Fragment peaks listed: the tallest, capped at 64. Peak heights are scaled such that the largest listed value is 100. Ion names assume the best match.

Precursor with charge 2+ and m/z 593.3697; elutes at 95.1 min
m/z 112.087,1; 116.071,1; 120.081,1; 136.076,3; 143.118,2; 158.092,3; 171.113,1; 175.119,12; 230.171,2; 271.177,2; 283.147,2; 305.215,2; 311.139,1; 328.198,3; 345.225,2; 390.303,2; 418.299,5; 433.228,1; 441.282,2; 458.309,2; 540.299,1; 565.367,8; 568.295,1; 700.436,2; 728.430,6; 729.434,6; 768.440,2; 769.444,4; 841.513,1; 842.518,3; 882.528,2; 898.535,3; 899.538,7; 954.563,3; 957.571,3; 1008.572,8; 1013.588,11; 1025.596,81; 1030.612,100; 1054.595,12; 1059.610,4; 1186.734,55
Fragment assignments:
ion	m/z
y1+	175.119
y3+	345.225
y4+	458.309
y6+	768.440
b1+	418.299
b2+	565.367
b3+	728.430
b4+	841.513
b5+	898.535
y1-NH3+	158.092
y2-NH3+	271.177
y3-NH3+	328.198
y4-NH3+	441.282
a1+	390.303
a3+	700.436
imm. R-NH3	112.087
imm. F	120.081
imm. Y	136.076
whole tag	305.215
Peptide call: (tmtpro)-IFYIGLR (0.80); or (tmtpro)-LFYLGIR (0.15)
These differ only by I and L, which have the same mass.

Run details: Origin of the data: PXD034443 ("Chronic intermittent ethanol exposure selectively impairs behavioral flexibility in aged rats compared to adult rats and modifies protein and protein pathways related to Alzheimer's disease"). Source organism: Rattus norvegicus. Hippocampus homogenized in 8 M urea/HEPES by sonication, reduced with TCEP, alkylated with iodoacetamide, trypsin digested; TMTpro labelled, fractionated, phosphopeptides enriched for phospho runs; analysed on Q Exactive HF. Conditions of this sample: material: hippocampus; time: young adult (8 weeks old at start); tmt mix: ethanol gavage and water gavage rats; fraction: 4. The proteins were cleaved with trypsin. Recorded on Q Exactive HF.